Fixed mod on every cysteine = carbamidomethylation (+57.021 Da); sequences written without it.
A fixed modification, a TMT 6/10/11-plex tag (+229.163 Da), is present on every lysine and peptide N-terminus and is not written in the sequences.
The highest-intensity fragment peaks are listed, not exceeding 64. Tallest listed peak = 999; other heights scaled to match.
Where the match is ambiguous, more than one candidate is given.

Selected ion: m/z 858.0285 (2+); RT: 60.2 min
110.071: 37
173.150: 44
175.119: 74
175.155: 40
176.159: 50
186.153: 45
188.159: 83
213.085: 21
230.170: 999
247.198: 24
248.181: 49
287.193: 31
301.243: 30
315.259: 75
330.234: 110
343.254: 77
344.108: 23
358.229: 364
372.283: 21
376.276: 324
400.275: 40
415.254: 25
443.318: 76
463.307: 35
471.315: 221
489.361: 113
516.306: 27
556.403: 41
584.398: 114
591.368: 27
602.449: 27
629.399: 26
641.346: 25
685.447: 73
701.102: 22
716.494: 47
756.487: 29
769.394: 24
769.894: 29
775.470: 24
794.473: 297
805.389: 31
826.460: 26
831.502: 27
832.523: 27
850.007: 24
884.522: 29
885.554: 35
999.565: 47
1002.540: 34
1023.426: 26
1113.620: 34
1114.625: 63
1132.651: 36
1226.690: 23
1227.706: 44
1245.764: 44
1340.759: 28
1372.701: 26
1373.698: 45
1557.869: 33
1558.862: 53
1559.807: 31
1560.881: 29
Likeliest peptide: QIITAQDNIIK, probability 0.99
Formula: C71[13C]8H137N17[15N]2O22
Theoretical neutral mass: 1714.0395 Da
Neutral mass: 1714.042 Da
Order not shown by the fragments: none
What each peak is:
376.276,y1
489.361,y2
602.449,y3
716.494,y4
831.502,y5
358.229,b1
471.315,b2
584.398,b3
685.447,b4
756.487,b5
999.565,b7
1113.620,b8
1226.690,b9
1114.625,y8-NH3
1227.706,y9-NH3
330.234,a1
443.318,a2
556.403,a3
230.170,cleaved tag

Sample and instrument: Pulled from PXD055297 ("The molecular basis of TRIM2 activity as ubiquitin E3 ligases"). The study's record names Homo sapiens and Mus musculus. Sample details: method: TMT isobaric labelling, high pH reversed-phase fractionation, nanoLC-MS/MS DDA; fraction: fraction 3. Protein digestion was performed with trypsin. MS2 fragmentation method: HCD.